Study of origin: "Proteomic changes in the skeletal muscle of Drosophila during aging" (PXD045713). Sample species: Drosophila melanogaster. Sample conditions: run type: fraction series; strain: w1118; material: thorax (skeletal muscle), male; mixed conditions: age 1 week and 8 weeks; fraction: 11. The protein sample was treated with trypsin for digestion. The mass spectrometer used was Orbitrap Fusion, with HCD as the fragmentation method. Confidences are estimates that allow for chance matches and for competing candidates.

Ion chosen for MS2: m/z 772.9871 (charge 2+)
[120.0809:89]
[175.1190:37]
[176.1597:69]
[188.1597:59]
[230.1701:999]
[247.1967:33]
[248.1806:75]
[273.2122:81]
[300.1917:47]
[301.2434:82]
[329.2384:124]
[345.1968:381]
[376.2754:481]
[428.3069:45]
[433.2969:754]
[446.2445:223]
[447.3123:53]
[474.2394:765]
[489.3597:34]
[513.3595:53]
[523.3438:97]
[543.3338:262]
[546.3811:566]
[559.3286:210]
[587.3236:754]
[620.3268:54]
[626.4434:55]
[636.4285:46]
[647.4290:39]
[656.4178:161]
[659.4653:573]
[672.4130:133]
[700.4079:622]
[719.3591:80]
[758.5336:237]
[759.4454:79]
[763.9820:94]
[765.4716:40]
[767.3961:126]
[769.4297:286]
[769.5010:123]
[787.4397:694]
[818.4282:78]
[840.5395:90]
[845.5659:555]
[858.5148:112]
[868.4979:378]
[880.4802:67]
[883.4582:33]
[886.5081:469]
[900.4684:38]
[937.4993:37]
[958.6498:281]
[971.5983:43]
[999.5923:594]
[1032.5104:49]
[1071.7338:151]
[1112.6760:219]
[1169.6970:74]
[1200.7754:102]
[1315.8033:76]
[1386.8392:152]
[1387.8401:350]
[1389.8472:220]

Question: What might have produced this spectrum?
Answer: [TMT6plex]-DELLSVLLGK[TMT6plex] (0.99)

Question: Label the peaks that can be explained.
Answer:
intact tag: 230.1701
b2: 474.2394
y2: 433.2969
b3: 587.3236
b5: 787.4397
b4: 700.4079
b7: 999.5923
y4: 659.4653
y3: 546.3811
y6: 845.5659
y1: 376.2754
b6: 886.5081
b1: 345.1968
b6-H2O: 868.4979
b5-H2O: 769.4297
y7: 958.6498
y5: 758.5336
a2: 446.2445
b8: 1112.6760
a3: 559.3286
y8: 1071.7338
a4: 672.4130
a6: 858.5148
y9: 1200.7754
p-H2O++: 763.9820
a5: 759.4454
b9: 1169.6970
internal-LSV: 300.1917
a7: 971.5983
Probable co-eluting peptide: [TMT6plex]-MSATFIGNSTAIQELFK[TMT6plex]/3 at m/z 772.76, with y2 523.3438, b4 620.3268, y3 636.4285, y4 765.4716, b5 767.3961, b6 880.4802, b7 937.4993